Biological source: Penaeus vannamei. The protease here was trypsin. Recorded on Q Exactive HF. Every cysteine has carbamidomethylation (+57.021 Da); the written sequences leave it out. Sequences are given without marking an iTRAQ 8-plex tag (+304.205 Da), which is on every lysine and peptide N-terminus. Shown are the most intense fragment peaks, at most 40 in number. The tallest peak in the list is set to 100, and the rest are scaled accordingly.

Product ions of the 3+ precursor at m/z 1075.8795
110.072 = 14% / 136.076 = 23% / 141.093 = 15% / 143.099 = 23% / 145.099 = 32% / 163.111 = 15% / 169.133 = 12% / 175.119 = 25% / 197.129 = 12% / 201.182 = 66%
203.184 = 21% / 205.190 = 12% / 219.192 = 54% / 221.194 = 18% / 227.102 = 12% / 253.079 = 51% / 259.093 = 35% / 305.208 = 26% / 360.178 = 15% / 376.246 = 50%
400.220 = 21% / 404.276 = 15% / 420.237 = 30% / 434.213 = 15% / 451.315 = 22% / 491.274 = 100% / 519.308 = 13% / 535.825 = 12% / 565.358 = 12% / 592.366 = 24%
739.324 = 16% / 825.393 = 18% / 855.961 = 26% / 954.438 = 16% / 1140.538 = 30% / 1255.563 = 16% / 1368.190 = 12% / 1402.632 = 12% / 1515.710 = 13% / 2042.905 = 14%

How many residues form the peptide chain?
22 residues long.

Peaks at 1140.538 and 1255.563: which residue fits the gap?
The step is 115.025; aspartate (D) has residue mass 115.027 and matches it.

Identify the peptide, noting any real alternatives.
AN[+0.9840]FKLPEEGDLFDSVEYVEMQR
P(correct): 99%
Alternatives: none

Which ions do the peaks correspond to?
175.119: y(1), 434.213: y(3), 825.393: y(6), 954.438: y(7), 1140.538: y(9), 1255.563: y(10), 1402.632: y(11), 1515.710: y(12), 2042.905: y(17), 1368.190: y(20)++, 376.246: b(1), 491.274: b(2), 535.825: b(4)++, 592.366: b(5)++, 855.961: b(10)++, 227.102: internal PE, 259.093: internal EE, 136.076: immonium Y

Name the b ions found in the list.
b1, b2, b4, b5 and b10.

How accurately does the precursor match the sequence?
The theoretical m/z is 1075.8793, which gives an error of +0.2 ppm.

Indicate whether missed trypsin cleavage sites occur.
Yes, 1; the enzyme did not cut after K4.

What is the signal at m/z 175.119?
m/z 175.119 represents y(1), namely the last residue (R), charge 1+.